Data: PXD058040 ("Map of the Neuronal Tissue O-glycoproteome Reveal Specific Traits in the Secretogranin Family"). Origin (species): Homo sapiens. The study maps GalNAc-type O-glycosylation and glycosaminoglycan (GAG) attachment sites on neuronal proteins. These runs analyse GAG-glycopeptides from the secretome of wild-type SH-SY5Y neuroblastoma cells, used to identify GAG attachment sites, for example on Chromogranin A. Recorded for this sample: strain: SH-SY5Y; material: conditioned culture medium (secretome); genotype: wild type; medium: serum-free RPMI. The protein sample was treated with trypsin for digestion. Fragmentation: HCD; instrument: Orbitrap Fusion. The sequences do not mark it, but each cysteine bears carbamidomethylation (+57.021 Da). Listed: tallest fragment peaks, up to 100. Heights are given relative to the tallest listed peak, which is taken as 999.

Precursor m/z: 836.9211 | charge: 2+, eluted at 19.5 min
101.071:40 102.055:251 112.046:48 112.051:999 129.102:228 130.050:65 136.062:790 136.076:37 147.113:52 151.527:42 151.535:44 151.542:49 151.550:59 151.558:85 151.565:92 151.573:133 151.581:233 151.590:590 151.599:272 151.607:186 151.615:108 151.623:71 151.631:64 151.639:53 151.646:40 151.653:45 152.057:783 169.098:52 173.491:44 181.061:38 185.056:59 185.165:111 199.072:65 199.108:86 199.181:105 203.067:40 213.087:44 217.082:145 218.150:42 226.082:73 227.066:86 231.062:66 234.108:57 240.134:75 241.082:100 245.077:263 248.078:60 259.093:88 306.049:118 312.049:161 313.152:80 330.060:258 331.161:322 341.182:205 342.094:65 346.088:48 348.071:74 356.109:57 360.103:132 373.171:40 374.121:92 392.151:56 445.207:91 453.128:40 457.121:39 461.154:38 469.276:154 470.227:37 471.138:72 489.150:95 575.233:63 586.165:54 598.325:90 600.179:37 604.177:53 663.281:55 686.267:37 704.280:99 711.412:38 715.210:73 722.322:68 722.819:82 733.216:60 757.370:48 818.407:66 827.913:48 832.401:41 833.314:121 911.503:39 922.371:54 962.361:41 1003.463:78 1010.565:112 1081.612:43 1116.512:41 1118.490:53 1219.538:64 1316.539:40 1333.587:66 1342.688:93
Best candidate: LIGDAAKNQVAM[Oxidation]NPTN (55%)
Neutral mass: 1671.828 Da
Peaks accounted for:
331.161: y(3)
217.082: y(2)-NH3
1010.565: b(10)
199.181: a(2)
1342.688: b(13)
445.207: y(4)
313.152: y(3)-H2O
234.108: y(2)
663.281: y(6)
827.913: parent-H2O^2
1081.612: b(11)
101.071: immonium Q
911.503: b(9)